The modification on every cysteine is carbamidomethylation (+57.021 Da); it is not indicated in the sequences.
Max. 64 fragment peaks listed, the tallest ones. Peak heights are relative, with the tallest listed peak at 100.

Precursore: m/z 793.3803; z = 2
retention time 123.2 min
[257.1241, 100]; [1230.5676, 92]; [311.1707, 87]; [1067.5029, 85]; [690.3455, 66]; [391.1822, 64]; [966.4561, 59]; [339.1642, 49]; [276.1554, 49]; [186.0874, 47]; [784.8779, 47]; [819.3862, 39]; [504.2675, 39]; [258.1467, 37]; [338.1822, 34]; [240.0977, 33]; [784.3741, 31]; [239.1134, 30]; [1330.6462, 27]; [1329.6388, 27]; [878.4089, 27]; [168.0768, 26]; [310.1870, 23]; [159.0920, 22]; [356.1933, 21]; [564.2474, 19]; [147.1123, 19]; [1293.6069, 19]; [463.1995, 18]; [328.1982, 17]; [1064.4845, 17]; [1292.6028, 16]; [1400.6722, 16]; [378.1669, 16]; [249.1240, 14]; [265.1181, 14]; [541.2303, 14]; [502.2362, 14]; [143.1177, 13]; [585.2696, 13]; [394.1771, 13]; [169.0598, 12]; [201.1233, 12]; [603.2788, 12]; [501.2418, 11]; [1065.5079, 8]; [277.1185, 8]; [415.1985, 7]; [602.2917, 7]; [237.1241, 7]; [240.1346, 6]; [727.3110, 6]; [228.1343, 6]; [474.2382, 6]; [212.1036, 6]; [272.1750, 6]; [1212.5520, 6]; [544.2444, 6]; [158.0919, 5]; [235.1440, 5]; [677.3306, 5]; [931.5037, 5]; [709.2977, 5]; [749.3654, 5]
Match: QGAVYTFEWIDEK (confidence 0.99)
Mods: none | Chemical formula: C74H104N16O23 | Monoisotopic mass: 1584.7460 Da | Share of listed intensity explained: 85% | Bond coverage: 11 of 12 | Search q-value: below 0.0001 | Source protein: Serine protein kinase (B9G79_17180, A0A1Z3NCL3) | Location: 143-155
Matched peaks: {"147.1123": "y1", "276.1554": "y2", "391.1822": "y3", "504.2675": "y4", "690.3455": "y5", "819.3862": "y6", "966.4561": "y7", "1067.5029": "y8", "1230.5676": "y9", "1329.6388": "y10", "1400.6722": "y11", "186.0874": "b2", "257.1241": "b3", "356.1933": "b4", "258.1467": "y2-H2O", "1212.5520": "y9-H2O", "168.0768": "b2-H2O", "169.0598": "b2-NH3", "239.1134": "b3-H2O", "240.0977": "b3-NH3", "338.1822": "b4-H2O", "339.1642": "b4-NH3", "501.2418": "b5-H2O", "602.2917": "b6-H2O", "603.2788": "b6-NH3", "749.3654": "b7-H2O", "878.4089": "b8-H2O", "1064.4845": "b9-H2O", "1292.6028": "b11-H2O", "158.0919": "a2", "328.1982": "a4", "784.3741": "prec-H2O²⁺", "228.1343": "internal-GAV", "237.1241": "internal-YT-CO", "249.1240": "internal-TF", "265.1181": "internal-YT", "277.1185": "internal-FE", "378.1669": "internal-TFE", "415.1985": "internal-WID", "463.1995": "internal-FEW", "541.2303": "internal-YTFE", "564.2474": "internal-TFEW", "159.0920": "Imm-W", "784.8779": "prec-H2O²⁺ iso1", "1293.6069": "b11-H2O iso1", "1330.6462": "y10 iso1"}

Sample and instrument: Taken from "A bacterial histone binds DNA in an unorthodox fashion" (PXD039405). Recorded for this sample: organism: Bdellovibrio bacteriovorus; material: cells; extract: whole cell extract; method: Q Exactive, HCD, 120 min gradient. Protease used: trypsin. Peptides were fragmented with HCD.